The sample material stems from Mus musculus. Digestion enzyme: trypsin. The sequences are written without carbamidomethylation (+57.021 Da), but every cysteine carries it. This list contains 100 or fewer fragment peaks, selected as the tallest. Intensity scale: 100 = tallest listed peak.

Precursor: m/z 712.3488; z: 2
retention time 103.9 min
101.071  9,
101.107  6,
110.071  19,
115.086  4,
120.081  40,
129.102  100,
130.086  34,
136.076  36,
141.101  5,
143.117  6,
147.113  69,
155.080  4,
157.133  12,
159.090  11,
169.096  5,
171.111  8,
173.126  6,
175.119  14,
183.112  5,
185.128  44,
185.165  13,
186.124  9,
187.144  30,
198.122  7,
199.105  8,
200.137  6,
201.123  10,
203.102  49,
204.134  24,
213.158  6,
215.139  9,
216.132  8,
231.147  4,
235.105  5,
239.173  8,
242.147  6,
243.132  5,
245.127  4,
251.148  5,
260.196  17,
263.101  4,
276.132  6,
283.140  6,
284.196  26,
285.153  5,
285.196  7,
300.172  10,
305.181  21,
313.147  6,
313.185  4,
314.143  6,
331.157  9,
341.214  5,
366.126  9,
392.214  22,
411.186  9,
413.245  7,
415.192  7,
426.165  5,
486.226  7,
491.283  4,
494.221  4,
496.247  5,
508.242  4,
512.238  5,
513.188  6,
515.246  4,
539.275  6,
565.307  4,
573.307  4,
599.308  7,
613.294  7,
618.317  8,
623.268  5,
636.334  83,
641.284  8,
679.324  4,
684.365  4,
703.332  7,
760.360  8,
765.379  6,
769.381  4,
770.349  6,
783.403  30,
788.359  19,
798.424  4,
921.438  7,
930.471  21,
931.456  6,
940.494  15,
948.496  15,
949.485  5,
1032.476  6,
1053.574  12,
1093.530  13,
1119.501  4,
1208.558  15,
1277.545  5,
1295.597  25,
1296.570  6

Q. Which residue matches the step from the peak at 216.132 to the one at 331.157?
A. They sit 115.025 apart, and that matches aspartate (D) (residue mass 115.027).

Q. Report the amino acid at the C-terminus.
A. K, lysine.

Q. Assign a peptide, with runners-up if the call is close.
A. KSDYFFPFSTGK
Match confidence: 99%
Other possibilities: -

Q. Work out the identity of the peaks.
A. y1-H2O (129.102), y6 (636.334), y1 (147.113), imm(F) (120.081), imm(Y) (136.076), y1-NH3 (130.086), y7 (783.403), y11 (1295.597), y2 (204.134), y4 (392.214), y3 (305.181), y8 (930.471), b6 (788.359), y10 (1208.558), y9 (1093.530), b3 (331.157), int. SDY (366.126), y2-H2O (186.124), a6 (760.360), b5 (641.284), y6-H2O (618.317), b2-NH3 (199.105), b2 (216.132), precursor-H2O(2+) (703.332), b2-H2O (198.122), a5 (613.294), y5 (539.275), b3-H2O (313.147), y7-H2O (765.379), b8 (1032.476), a1 (101.107), b6-H2O (770.349), int. DYF (426.165), int. FS (235.105), b4 (494.221), b9 (1119.501), int. FP (245.127)

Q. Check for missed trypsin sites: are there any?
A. Cleavage did not occur after K1; the total is 1.

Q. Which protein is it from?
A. unspecific monooxygenase (Cyp2c65, Q148B1), residues 421 to 432; number of other genes with the same peptide: 1.

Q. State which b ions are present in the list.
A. b2, b3, b4, b5, b6, b8 and b9.